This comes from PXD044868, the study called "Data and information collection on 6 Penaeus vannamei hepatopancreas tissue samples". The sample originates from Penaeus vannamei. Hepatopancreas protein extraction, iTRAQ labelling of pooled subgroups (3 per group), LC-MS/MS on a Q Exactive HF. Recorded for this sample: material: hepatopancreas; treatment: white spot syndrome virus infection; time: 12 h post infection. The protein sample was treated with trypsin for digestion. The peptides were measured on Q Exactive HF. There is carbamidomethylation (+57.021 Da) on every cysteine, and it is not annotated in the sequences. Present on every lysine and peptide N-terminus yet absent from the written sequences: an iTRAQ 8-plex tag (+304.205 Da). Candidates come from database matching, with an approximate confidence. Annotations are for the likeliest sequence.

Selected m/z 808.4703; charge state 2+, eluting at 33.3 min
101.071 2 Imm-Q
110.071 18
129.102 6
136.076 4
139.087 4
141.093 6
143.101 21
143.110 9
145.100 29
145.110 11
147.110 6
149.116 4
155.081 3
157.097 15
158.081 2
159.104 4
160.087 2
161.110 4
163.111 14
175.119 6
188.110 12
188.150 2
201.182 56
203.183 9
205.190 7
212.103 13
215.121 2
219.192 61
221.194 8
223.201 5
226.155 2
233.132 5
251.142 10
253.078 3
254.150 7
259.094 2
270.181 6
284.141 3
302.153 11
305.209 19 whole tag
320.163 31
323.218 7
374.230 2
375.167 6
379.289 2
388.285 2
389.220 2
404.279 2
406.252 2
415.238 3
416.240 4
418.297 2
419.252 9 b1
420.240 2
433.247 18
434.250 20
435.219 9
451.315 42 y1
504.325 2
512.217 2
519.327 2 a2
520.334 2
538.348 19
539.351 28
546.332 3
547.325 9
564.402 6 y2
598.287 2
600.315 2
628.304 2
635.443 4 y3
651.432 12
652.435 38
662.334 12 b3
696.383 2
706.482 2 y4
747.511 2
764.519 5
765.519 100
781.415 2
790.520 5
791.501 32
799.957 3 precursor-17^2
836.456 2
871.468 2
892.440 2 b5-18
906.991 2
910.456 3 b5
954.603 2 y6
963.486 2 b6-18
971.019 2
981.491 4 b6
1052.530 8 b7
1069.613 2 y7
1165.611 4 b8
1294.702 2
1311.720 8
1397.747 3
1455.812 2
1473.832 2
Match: NQDFTAAIK (90%)
Calculated mass: 1614.9191 Da
Precursor error: +4.3 ppm
Share of listed intensity explained: 14%
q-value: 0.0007
Protein's organism: Penaeus vannamei
Measured neutral mass: 1614.926 Da
Residues whose order the peaks leave open: F4-T5